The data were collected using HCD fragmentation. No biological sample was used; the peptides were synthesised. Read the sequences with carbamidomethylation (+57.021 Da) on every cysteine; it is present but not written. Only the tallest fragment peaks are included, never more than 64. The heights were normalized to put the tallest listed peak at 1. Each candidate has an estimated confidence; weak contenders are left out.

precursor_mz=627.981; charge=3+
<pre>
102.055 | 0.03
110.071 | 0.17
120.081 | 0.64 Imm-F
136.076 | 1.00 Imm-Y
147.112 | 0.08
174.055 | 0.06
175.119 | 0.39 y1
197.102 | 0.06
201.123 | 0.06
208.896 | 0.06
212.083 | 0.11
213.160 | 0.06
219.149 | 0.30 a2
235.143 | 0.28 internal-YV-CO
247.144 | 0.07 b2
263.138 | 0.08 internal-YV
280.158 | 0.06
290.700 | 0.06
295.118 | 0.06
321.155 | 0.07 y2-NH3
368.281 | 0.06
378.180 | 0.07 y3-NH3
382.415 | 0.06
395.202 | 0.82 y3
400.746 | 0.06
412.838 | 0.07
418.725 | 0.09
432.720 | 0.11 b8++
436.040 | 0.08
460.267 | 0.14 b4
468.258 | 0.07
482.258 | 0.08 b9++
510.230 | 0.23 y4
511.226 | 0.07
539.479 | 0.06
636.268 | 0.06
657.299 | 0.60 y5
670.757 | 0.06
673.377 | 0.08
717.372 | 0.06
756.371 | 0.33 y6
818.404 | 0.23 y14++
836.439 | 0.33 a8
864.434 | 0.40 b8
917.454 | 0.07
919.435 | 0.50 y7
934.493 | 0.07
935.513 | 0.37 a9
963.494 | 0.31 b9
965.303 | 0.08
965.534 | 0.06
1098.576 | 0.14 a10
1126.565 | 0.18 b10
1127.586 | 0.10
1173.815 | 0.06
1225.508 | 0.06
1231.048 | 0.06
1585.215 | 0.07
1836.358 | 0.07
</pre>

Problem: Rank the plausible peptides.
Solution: FVGRPGSYVYVFDGYR (secure, 99%)